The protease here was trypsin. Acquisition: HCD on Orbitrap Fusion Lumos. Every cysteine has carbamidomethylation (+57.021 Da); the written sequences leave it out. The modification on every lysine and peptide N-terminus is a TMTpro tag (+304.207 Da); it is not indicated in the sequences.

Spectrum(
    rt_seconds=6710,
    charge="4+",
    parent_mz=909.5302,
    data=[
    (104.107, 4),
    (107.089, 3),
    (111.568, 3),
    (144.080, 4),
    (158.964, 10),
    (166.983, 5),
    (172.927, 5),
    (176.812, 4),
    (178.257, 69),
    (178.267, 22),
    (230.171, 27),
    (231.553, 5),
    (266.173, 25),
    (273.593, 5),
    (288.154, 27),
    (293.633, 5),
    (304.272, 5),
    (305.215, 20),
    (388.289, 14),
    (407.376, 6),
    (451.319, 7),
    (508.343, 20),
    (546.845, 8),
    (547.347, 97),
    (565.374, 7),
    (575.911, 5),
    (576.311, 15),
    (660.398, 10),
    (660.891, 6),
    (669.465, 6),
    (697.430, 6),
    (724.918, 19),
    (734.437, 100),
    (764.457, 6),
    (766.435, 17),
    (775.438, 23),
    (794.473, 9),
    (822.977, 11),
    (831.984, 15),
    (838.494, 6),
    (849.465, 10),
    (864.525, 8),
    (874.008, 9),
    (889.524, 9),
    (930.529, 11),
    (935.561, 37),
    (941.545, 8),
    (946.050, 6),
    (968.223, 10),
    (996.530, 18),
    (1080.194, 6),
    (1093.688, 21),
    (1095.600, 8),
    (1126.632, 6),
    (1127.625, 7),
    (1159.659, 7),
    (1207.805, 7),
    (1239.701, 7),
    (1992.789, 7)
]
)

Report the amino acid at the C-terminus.
K (lysine).

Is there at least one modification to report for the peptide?
Nope.

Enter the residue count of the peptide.
Peptide length = 22 residues.

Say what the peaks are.
- 451.319: y1 +K
- 508.343: y2 +G
- 734.437: y4 +PE
- 849.465: y5 +D
- 996.530: y6 +F
- 1095.600: y7 +V
- 764.457: y8²⁺ +K
- 930.529: y11²⁺ +NAF
- 1093.688: b5
- 547.347: b5²⁺
- 660.398: b7²⁺ +PE
- 724.918: b8²⁺ +E
- 775.438: b9²⁺ +T
- 831.984: b10²⁺ +I
- 766.435: b9-H2O²⁺
- 822.977: b10-H2O²⁺
- 794.473: int KVFD
- 305.215: cleaved tag

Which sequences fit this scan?
LKGADPEETILNAFKVFDPEGK
Match confidence: high

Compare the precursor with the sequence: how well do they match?
Theory gives m/z 909.5264; the error is then +4.2 ppm.